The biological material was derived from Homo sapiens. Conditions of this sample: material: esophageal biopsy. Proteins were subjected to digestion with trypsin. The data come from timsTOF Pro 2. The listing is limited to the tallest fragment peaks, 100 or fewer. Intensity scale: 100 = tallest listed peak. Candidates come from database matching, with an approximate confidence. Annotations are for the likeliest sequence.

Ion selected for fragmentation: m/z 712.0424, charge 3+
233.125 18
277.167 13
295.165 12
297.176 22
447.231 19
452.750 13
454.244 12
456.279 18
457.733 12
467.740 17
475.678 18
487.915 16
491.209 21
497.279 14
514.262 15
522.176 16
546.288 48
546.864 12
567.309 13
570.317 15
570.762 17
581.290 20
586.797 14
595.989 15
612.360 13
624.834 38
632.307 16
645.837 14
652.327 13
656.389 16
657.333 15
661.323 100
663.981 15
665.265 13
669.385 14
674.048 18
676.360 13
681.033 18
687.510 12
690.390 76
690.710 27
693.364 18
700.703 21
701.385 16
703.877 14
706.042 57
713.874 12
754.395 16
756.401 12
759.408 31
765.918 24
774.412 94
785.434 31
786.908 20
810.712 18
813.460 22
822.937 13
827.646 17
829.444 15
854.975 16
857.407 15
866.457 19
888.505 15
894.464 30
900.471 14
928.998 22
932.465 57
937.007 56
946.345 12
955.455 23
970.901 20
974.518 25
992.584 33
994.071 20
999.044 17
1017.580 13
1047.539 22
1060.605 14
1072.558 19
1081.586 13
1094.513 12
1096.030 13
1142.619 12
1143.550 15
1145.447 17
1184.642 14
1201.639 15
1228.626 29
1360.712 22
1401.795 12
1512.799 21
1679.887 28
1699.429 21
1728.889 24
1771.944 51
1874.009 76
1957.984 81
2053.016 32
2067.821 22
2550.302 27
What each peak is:
447.231 y3
546.288 y4
661.323 y5
774.412 y6
974.518 y8
1201.639 y10
1771.944 y15
937.007 y16^2
491.209 b4
932.465 b8
756.401 y6-18
1512.799 y13-17
457.733 b8-18^2
1228.626 b11-18
233.125 a2
706.042 p-17^3
Top candidate: M(ox)LTELEKALNSIIDVYHK selected as M+1 (confidence 65%); M(ox)LTELEKALN(deam)SIIDVYHK (confidence 20%)
The extra dalton could be deamidation or an isotope peak.
Protein: Protein S100-A8 (S100A8, P05109)
Neutral mass: 2133.105 Da (M+1 peak)